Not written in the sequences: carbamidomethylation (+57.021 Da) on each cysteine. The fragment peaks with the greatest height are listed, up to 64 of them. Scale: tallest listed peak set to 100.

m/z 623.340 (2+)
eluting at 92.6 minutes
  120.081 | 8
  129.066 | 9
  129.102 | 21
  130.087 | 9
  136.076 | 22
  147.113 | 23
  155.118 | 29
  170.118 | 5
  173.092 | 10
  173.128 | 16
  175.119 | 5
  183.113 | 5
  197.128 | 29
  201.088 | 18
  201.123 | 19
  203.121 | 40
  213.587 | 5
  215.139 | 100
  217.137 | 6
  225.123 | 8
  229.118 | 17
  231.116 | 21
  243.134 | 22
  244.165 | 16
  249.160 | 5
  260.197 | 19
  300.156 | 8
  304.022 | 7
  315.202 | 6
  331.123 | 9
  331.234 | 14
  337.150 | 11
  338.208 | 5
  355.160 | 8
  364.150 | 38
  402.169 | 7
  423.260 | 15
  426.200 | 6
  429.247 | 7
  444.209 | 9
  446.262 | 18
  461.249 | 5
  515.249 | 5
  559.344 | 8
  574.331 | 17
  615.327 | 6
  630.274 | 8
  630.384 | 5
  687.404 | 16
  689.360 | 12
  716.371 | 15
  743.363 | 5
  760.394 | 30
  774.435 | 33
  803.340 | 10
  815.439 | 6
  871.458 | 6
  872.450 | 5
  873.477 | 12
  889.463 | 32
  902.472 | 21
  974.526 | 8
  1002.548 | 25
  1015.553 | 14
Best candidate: VMLSVTWNAPK
Match confidence: 99%
Modified residues: none
Explained intensity: 21%
Bonds covered: 9 of 10
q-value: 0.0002
Protein match: Flavodoxin-like fold domain-containing protein (HCBAA847_2201, A0AAI8QH74)
Residues: 118-128
Species: Helicobacter cinaedi
Order not fixed by the main ion series: V1-M2
What each peak is:
m/z 147.113: y1
m/z 244.165: y2
m/z 315.202: y3
m/z 429.247: y4
m/z 615.327: y5
m/z 716.371: y6
m/z 815.439: y7
m/z 902.472: y8
m/z 1015.553: y9
m/z 231.116: b2
m/z 129.102: y1-H2O
m/z 130.087: y1-NH3
m/z 203.121: a2
Likely interfering peptide: EILDSGAIDALK (2+), giving b2 243.134, y2 260.197, y3 331.234, y4 446.262, y5 559.344, y6 630.384, y7 687.404, y8 774.435, y9 889.463, y10 1002.548

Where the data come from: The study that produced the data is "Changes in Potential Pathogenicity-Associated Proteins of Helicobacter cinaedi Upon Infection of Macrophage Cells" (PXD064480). The sample was sourced from Helicobacter cinaedi CCUG 18818 = ATCC BAA-847. Experimental condition: strain: ATCC BAA-847. The protease used was trypsin. Spectrometer: Q Exactive HF.